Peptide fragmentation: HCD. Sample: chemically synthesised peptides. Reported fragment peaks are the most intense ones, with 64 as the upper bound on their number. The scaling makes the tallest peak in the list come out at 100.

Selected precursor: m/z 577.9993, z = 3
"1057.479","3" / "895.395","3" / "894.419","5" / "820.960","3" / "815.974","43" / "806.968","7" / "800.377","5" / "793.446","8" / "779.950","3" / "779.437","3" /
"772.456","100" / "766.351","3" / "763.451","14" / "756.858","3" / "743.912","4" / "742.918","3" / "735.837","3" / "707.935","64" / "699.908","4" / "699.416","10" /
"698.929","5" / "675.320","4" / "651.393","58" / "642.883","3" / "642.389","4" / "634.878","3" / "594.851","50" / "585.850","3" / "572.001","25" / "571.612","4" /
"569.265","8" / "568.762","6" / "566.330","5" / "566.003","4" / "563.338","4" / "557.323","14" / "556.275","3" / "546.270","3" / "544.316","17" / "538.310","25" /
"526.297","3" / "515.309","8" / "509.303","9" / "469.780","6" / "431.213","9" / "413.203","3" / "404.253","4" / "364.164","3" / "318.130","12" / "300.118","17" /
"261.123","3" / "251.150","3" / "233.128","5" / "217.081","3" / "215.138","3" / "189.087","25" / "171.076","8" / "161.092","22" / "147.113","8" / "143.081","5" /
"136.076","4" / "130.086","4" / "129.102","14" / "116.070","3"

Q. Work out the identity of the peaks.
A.
129.102 → y1-H2O
130.086 → y1-NH3
147.113 → y1
161.092 → a2
171.076 → b2-H2O
189.087 → b2
217.081 → internal SE
251.150 → internal LH
300.118 → b3-H2O
318.130 → b3
404.253 → y4
413.203 → b4-H2O
431.213 → b4
469.780 → y8++
515.309 → y13+++
538.310 → y9++
544.316 → y14+++
572.001 → p-H2O+++
585.850 → y10-H2O++
594.851 → y10++
642.389 → y11-H2O++
642.883 → y11-NH3++
651.393 → y11++
698.929 → y12-H2O++
699.416 → y12-NH3++
707.935 → y12++
743.912 → b13++
763.451 → y13-H2O++
772.456 → y13++
793.446 → b14++
806.968 → y14-H2O++
815.974 → y14++

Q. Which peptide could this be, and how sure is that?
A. TSELILHQRLHTGVK
Certainty: near certain, 99%
Lower-ranked matches: -